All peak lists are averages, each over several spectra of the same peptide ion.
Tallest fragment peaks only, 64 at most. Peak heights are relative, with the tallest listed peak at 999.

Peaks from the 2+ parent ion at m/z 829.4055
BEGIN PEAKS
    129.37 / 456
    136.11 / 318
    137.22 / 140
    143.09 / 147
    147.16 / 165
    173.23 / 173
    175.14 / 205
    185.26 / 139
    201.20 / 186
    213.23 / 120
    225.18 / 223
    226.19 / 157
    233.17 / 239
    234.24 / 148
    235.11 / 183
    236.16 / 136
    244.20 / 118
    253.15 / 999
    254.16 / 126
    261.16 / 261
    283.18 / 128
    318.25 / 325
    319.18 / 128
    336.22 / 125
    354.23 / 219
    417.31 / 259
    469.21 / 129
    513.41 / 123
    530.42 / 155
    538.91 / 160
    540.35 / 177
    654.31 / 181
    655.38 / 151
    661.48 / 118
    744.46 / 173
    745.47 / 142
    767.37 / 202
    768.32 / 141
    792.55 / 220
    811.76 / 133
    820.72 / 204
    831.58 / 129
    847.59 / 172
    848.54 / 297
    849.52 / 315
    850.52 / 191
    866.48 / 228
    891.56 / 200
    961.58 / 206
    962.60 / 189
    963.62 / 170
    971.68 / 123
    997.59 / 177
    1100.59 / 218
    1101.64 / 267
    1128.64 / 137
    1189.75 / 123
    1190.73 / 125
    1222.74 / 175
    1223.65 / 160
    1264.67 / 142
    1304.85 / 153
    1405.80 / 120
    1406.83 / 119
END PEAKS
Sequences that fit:
1. DHTDANIVMMLVGNK, probability 99%
Chemical formula: C69H116N20O23S2 | Calculated mass: 1656.7964 Da | Explained intensity: 54% | Bonds covered: 13 of 14
Assignments: y1 (147.16); a2 (225.18); b2-H2O (235.11); y2-NH3 (244.20); b2 (253.15); y2 (261.16); y3 (318.25); b3-H2O (336.22); b3 (354.23); y4 (417.31); b4 (469.21); y5-NH3 (513.41); y5 (530.42); b5 (540.35); b6 (654.31); y6 (661.48); b7 (767.37); y7 (792.55); p-H2O++ (820.72); b8-H2O (848.54); b8-NH3 (849.52); b8-NH3 isotope (850.52); b8 (866.48); y8 (891.56); b9 (997.59); y10-NH3 (1101.64); b10 (1128.64); y11 (1189.75); y12 (1304.85); y13 (1405.80); y13 isotope (1406.83)

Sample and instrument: The sample was sourced from Zea mays. Method used for fragmentation: HCD. Low-resolution MS/MS; allow 0.5 m/z on fragment masses.